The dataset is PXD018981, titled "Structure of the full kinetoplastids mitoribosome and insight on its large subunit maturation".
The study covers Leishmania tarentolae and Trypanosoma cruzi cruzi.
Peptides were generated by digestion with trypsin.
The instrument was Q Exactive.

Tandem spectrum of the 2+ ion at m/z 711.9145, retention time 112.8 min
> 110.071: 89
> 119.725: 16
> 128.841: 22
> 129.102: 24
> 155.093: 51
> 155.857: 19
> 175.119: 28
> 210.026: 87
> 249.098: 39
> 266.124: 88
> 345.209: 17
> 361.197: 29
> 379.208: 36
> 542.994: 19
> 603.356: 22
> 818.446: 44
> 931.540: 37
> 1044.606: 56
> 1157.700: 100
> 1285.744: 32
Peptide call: HQLLLQSPFALR (confident)
PTMs: none
Calculated mass: 1421.8143 Da
Precursor error: +0.1 ppm
Share of listed intensity explained: 70%
Bond coverage: 7 of 11
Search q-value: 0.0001
Observed mass: 1421.814 Da
Residues the ladder does not order: Q6-S7, P8-L11
Peak identities: 110.071 = H immonium, 175.119 = y1, 249.098 = b2-NH3, 266.124 = b2, 361.197 = b3-H2O, 379.208 = b3, 603.356 = y5, 818.446 = y7, 931.540 = y8, 1044.606 = y9, 1157.700 = y10, 1285.744 = y11